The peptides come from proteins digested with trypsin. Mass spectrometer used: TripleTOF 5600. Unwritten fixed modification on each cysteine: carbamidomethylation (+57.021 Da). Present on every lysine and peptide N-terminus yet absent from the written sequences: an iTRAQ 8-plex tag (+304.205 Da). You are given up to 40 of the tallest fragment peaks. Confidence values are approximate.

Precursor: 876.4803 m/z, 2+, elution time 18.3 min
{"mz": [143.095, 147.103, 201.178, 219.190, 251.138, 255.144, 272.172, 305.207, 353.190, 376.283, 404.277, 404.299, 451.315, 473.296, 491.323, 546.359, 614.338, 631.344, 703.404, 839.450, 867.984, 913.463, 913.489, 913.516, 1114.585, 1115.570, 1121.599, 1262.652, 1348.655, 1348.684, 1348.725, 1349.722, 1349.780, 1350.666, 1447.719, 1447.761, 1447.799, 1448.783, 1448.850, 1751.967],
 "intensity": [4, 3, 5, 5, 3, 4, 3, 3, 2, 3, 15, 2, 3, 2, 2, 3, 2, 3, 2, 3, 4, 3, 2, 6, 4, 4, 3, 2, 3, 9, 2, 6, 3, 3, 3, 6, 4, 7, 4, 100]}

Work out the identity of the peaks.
{"404.277": "b1+", "255.144": "y2-NH3+", "1114.585": "y10+", "839.450": "b5+", "631.344": "y5+", "376.283": "a1+", "1348.655": "y12+", "272.172": "y2+", "1121.599": "b8+", "473.296": "b2-H2O+", "491.323": "b2+", "614.338": "y5-NH3+", "913.489": "y8+"}

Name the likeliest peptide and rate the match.
VSFSNPNAPVYPR (secure, 99%)

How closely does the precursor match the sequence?
Referenced to the computed m/z of 876.4727, the error is +8.6 ppm.

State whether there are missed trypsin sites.
No missed cleavages.

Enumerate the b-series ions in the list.
b1, b2, b5 and b8.